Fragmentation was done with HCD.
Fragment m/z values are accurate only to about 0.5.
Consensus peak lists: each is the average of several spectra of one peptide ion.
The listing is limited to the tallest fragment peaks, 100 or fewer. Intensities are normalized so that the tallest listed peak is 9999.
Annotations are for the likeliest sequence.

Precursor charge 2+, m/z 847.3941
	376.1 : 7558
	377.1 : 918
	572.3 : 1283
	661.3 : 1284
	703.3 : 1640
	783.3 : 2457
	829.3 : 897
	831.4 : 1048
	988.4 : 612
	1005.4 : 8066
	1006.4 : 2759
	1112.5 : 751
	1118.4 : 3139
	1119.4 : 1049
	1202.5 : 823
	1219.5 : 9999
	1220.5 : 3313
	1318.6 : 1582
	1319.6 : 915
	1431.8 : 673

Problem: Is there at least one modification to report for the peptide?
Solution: Yes. Modification(s): oxidation on M2.

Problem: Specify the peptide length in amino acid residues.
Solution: 15 residues.

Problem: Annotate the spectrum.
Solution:
y6: 703.3
y7 +Q: 831.4
y9 +SS: 1005.4
y10 +I: 1118.4
y11 +T: 1219.5
y12 +V: 1318.6
y13 +L: 1431.8
b3 +DM(+15.99)L: 376.1
y5-NH3: 572.3
y9-NH3: 988.4
a6: 661.3
b11-H2O or y11-NH3: 1202.5
b3 13C: 377.1
y9 13C: 1006.4
y10 13C: 1119.4
y12 13C: 1319.6

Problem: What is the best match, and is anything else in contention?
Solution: DM(+15.99)LVTISSQNDGQNR
Assignment confidence: very strong
Could also be: none

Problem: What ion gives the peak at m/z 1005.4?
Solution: The peak at m/z 1005.4 is assigned to y9, which represents the last 9 residues (SSQNDGQNR), charge 1+.

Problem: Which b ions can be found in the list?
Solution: b3.